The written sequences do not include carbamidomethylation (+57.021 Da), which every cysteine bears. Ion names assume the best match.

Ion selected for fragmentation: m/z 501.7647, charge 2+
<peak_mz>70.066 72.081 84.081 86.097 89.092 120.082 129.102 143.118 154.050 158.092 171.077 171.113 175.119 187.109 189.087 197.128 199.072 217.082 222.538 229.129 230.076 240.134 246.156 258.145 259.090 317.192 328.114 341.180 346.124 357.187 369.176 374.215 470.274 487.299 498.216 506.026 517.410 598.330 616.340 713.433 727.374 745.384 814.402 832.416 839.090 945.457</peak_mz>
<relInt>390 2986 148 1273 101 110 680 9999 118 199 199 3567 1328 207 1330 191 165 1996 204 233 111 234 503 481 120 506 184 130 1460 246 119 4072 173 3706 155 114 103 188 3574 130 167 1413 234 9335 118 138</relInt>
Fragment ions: 175.119 y1+ | 246.156 y2+ | 317.192 y3+ | 374.215 y4+ | 487.299 y5+ | 616.340 y6+ | 745.384 y7+ | 832.416 y8+ | 171.113 b2+ | 258.145 b3+ | 158.092 y1-NH3+ | 229.129 y2-NH3+ | 357.187 y4-NH3+ | 470.274 y5-NH3+ | 598.330 y6-H2O+ | 727.374 y7-H2O+ | 814.402 y8-H2O+ | 240.134 b3-H2O+ | 369.176 b4-H2O+ | 498.216 b5-H2O+ | 143.118 a2+ | 187.109 int(VS) | 189.087 int(SE-CO) | 199.072 int(SE-H2O) | 217.082 int(SE) | 259.090 int(EE) | 328.114 int(SEE-H2O) | 346.124 int(SEE) | 72.081 imm V | 86.097 imm L/I
Call: AVSEEIGAAR, 0.99
Mods: none | Precursor mass error: +0.7 ppm | Explained intensity: 94% | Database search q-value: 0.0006 | Residues the ladder does not order: A1-V2

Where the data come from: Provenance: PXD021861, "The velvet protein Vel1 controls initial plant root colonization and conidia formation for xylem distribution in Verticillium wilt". The sample originates from Verticillium dahliae JR2. Experimental condition: strain: JR2; material: mycelium; medium: potato dextrose medium; time: 72 h growth; extract: GFP-Trap affinity pull-down. Digestion: trypsin. The instrument used was Q Exactive HF. Peaks come from MaxQuant's processed lists, in which most multiply charged fragments are given as 1+.